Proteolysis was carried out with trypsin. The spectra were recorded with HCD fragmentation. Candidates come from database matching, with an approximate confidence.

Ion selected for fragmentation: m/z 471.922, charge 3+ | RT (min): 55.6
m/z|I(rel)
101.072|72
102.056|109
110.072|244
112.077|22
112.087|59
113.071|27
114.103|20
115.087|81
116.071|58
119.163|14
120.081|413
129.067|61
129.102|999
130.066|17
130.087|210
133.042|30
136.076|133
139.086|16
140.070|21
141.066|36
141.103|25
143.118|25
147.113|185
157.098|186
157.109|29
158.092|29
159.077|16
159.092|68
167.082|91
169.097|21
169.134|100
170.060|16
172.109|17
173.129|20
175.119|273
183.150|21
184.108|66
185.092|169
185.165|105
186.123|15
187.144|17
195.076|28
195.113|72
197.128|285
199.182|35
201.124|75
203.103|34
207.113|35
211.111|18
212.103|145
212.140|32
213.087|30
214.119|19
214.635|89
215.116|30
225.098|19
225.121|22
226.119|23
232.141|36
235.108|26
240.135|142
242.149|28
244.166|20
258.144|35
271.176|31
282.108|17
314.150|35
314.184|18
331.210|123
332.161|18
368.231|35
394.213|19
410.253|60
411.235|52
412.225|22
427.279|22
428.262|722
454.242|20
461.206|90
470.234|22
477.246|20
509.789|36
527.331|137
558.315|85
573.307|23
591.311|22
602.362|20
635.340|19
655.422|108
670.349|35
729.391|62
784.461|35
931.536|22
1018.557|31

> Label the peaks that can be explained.
y1 +R 175.119
y2 +G 232.141
y3 +V 331.210
y4 +P 428.262
y4 2+ 214.635
y5 +V 527.331
y6 +K 655.422
y7 +E 784.461
y8 +F 931.536
y9 2+ +S 509.789
y10 2+ +P 558.315
b2 +SP 185.092
y1-H2O 157.109
y1-NH3 158.092
y2-NH3 215.116
y3-NH3 314.184
y4-H2O 410.253
y4-NH3 411.235
b2-H2O 167.082
b3-NH3 282.108
a2 157.098
internal-PSF-H2O 314.150
internal-PSF 332.161
internal-PSFE 461.206
immonium E 102.056
immonium R-NH3 112.087
immonium F 120.081

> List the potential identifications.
{"SPNPSFEKVPVGR": 0.99}

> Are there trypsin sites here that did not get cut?
n = 1; after K8.